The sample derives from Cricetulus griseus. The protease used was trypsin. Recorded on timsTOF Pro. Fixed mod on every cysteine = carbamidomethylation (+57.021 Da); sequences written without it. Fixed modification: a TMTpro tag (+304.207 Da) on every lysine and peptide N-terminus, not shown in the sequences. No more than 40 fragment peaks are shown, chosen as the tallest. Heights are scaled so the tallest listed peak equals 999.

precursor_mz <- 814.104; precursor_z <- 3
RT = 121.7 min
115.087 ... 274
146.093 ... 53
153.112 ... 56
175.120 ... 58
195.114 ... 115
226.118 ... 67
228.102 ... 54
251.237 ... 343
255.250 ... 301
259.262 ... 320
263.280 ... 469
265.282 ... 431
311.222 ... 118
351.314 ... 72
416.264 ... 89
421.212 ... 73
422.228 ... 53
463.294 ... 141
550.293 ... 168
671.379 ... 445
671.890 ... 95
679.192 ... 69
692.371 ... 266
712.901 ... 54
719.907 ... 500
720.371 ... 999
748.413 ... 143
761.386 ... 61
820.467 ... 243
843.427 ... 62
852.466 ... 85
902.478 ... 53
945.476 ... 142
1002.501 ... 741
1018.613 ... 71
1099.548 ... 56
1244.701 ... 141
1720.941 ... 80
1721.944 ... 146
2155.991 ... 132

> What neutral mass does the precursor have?
Take the m/z, subtract 1.00728, multiply what remains by 3, and you get 2439.290 Da.

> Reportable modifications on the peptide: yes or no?
No.

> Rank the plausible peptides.
TGPCPQGPPPEVVIYQQLR (99%)

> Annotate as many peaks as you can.
y1 = 175.120, y3 = 416.264, y6 = 820.467, y8 = 1018.613, y10 = 1244.701, y11 2+ = 671.379, y12 2+ = 719.907, y13 2+ = 748.413, y15 = 1720.941, b4 = 720.371, b6 = 945.476, b7 = 1002.501, b8 = 1099.548, y15-NH3 2+ = 852.466, a4 = 692.371, int(PP) = 195.114, int(PQ) = 226.118, int(PPPE) = 421.212, y15 M+1 = 1721.944

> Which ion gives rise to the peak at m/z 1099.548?
Peak m/z 1099.548 -> b8: the first 8 residues (TGPCPQGP), charge 1+.

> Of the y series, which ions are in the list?
y1, y3, y6, y8, y10, y11, y12, y13 and y15.

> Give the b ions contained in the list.
b4, b6, b7 and b8.

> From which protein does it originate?
Prostaglandin reductase 1 (Ptgr1, A0A8C2LI73), residues 248 to 266.